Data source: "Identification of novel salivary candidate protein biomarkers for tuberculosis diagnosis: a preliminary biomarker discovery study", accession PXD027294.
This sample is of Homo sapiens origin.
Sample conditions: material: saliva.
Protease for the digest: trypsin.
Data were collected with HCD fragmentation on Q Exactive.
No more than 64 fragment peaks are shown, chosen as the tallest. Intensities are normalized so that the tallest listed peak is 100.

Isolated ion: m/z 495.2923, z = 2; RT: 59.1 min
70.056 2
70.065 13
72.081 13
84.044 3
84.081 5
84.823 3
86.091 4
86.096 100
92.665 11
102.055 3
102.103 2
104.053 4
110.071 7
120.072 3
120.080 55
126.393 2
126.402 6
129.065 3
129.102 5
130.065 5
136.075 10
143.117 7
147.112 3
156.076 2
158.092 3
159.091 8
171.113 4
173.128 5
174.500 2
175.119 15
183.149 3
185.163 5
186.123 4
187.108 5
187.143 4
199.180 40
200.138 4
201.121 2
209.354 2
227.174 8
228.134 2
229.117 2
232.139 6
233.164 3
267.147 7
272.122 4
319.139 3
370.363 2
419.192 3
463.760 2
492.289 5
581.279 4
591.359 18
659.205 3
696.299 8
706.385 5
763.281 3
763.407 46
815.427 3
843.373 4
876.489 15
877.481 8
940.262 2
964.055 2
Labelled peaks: 175.119 (y1 +R) | 232.139 (y2 +G) | 492.289 (y4 +FI) | 591.359 (y5 +V) | 706.385 (y6 +D) | 763.407 (y7 +G) | 876.489 (y8 +L) | 227.174 (b2 +IL) | 158.092 (y1-NH3) | 199.180 (a2) | 143.117 (internal LG-CO) | 171.113 (internal LG) | 272.122 (internal GDV) | 419.192 (internal GDVF) | 72.081 (immonium V) | 86.096 (immonium L/I) | 120.080 (immonium F)
Top hit: ILGDVFIGR
Confidence: confident, 99%
Competing matches: none
Modifications: none; Formula: C46H76N12O12; Calculated mass: 988.5706 Da; Mass error: -0.5 ppm; Matched intensity: 64%; Cleavages seen: 7 of 8; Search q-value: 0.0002; Source protein: Cathepsin D (CTSD, P07339); Species: Homo sapiens; Precursor neutral mass: 988.570 Da; Specificity: one end was not made by the enzyme